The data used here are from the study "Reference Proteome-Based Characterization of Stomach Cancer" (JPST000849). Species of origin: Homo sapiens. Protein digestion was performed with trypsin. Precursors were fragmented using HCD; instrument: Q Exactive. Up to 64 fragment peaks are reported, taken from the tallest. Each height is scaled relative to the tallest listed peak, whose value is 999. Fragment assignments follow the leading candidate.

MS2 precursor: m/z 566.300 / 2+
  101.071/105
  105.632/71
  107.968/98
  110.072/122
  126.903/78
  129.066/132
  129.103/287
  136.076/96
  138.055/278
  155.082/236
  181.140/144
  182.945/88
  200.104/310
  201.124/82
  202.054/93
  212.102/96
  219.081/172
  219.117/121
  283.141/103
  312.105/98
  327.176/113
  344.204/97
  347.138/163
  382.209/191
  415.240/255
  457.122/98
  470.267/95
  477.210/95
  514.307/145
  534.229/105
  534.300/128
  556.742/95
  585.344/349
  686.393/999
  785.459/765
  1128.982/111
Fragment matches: 181.140 [y(1)], 344.204 [y(2)], 415.240 [y(3)], 514.307 [y(4)], 585.344 [y(5)], 686.393 [y(6)], 785.459 [y(7)], 129.066 [b(2)], 200.104 [b(3)], 347.138 [b(4)], 327.176 [y(2)-NH3], 283.141 [b(4)-CH4SO], 382.209 [b(5)-CH4SO], 101.071 [a(2)], 534.300 [parent-CH4SO++], 201.124 [internal-VT], 219.081 [internal-AM[Oxidation]], 136.076 [imm. Y]
Proposed sequence: GAAM[Oxidation]VTAVAYR[Label:13C(6)] [99%]
Modifications: oxidation on M4 and a heavy SILAC label on R11 | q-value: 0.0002 | Order not fixed by the main ion series: G1-A2